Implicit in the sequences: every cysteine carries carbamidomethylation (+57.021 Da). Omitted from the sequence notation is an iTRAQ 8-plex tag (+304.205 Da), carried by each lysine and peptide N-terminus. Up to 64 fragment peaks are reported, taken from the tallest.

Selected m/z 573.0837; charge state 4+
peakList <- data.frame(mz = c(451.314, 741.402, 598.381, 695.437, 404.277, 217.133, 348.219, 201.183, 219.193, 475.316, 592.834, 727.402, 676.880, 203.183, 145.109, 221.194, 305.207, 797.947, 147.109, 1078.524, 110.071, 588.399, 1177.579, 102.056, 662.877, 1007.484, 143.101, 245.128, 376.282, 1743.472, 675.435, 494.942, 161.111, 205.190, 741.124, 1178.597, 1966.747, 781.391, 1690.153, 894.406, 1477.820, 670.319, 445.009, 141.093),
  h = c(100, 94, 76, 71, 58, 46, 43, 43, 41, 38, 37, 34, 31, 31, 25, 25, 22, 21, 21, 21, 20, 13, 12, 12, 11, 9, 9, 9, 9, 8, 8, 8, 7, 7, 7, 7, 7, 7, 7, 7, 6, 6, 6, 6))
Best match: VALSHTRDPAEIPFK - firm, 99%
PTMs: only the fixed ones
Formula: C90[13C]14H169N27[15N]2O28
Monoisotopic mass: 2288.3102 Da
Backbone bonds with an ion: 11 of 14
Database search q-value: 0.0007
Neutral mass: 2288.306 Da
Order not fixed by the main ion series: T6-D8, P9-A10
Fragment annotation:
* 102.056 = imm. E
* 110.071 = imm. H
* 217.133 = int. PF-CO
* 245.128 = int. PF
* 348.219 = y3++
* 376.282 = a1
* 404.277 = b1
* 451.314 = y1
* 475.316 = b2
* 588.399 = b3
* 592.834 = b8++
* 598.381 = y2
* 675.435 = b4
* 676.880 = b10++
* 695.437 = y3
* 741.402 = b11++
* 797.947 = b12++
* 1477.820 = y10

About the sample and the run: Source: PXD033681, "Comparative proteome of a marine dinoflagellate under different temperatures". Sample from Prorocentrum donghaiense. Conditions of this sample: material: cells; medium: K medium in filtered seawater (30 psu); itraq mix: 19, 22, 25 and 28 °C, two biological replicates each. Digestion: trypsin. How were the spectra acquired? On Q Exactive, using HCD.